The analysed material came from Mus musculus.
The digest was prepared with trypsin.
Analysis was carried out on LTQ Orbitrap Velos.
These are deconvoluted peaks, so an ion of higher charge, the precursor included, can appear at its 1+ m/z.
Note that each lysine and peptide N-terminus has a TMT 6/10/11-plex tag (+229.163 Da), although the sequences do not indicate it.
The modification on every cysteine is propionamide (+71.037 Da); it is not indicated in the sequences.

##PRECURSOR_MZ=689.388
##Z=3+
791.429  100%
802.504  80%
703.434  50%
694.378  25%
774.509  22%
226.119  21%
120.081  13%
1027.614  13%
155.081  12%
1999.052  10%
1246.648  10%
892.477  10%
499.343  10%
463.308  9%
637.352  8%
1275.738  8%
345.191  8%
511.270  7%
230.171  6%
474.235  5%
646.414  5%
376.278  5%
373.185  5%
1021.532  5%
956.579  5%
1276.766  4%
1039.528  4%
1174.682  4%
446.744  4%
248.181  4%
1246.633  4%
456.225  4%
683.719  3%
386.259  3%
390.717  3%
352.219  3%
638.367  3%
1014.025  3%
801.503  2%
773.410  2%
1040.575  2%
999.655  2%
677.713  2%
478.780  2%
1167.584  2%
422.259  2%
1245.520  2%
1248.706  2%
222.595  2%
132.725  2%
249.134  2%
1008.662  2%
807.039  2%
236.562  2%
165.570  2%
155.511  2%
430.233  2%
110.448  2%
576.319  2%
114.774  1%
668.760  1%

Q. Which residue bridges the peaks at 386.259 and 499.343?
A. Gap of 113.084 observed, consistent with residue mass 113.084 for leucine or isoleucine (L/I).

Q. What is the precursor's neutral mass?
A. It is 2065.142 Da, since (m/z − 1.00728) × 3 gives that value.

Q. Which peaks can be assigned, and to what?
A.
  376.278 y(1) +K
  463.308 y(2) +S
  637.352 y(3) +C
  694.378 y(4) +G
  791.429 y(5) +P
  892.477 y(6) +T
  446.744 y(6)²⁺
  386.259 b(2) +GV
  499.343 b(3) +L
  646.414 b(4) +F
  703.434 b(5) +G
  802.504 b(6) +V
  956.579 b(8) +PG
  1027.614 b(9) +A
  1174.682 b(10) +F
  1275.738 b(11) +T
  773.410 y(5)-H2O
  1021.532 y(7)-H2O
  511.270 y(7)-H2O²⁺
  1246.648 y(10)-H2O
  774.509 a(6)
  683.719 p-NH3³⁺
  155.081 int. PG
  226.119 int. PGA
  373.185 int. PGAF
  474.235 int. PGAFT
  120.081 imm. F
  230.171 cleaved tag

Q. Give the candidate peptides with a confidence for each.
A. GVLFGVPGAFTPGCSK (confidence 0.99)

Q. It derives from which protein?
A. Peroxiredoxin-5, mitochondrial (Prdx5, P99029), residues 83 to 98.